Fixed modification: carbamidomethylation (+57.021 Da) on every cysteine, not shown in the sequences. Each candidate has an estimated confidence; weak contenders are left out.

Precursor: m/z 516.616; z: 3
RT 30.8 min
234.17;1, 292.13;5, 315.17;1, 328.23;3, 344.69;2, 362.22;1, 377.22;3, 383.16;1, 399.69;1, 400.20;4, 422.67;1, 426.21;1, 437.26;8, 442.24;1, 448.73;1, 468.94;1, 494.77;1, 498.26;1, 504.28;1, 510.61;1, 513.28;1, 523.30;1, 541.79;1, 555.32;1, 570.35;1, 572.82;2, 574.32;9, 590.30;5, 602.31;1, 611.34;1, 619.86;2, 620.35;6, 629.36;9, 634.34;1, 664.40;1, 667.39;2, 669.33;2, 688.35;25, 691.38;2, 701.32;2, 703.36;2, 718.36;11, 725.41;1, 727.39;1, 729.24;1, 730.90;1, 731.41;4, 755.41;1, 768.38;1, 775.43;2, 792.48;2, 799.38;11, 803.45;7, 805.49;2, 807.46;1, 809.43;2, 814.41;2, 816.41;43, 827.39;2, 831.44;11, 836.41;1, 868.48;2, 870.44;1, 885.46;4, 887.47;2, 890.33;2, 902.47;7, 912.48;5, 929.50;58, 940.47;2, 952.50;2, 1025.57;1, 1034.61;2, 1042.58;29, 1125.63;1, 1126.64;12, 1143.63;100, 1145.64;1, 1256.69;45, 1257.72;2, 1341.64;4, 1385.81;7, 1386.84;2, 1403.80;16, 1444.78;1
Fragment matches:
437.26: y3
574.32: y4
688.35: y5
816.41: y6
929.50: y7
1042.58: y8
1143.63: y9
1256.69: y10
1403.80: y11
730.90: y12^2
292.13: b3
799.38: y6-NH3
400.20: y6-NH3^2
912.48: y7-NH3
1025.57: y8-NH3
513.28: y8-NH3^2
1125.63: y9-H2O
619.86: y10-H2O^2
620.35: y10-NH3^2
510.61: p-H2O^3
Peptide candidates:
  SGFITLLQNHYVR (prob. 99%)
Molecular formula: C71H110N20O19
Monoisotopic mass: 1546.8256 Da
Explained intensity: 70%
Source protein: Isoamyl acetate-hydrolyzing esterase 1 (AM587_10006427, W2MNL8)
Observed mass: 1546.826 Da
Order not fixed by the main ion series: Y11-R13

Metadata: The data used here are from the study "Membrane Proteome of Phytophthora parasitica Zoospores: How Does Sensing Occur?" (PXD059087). Sample source (organism): Phytophthora nicotianae. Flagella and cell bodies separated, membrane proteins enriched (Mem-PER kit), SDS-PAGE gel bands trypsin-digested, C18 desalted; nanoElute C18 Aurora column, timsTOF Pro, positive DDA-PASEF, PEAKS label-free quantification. Experimental condition: material: zoospore flagella membrane fraction; time: zoospore stage; medium: V8 liquid medium, then 2% water agar for 7 days, zoospores released in water; extract: membrane-enriched (Mem-PER), SDS-PAGE gel band in-gel tryptic digest. Digested with trypsin. For these measurements the instrument was timsTOF Pro.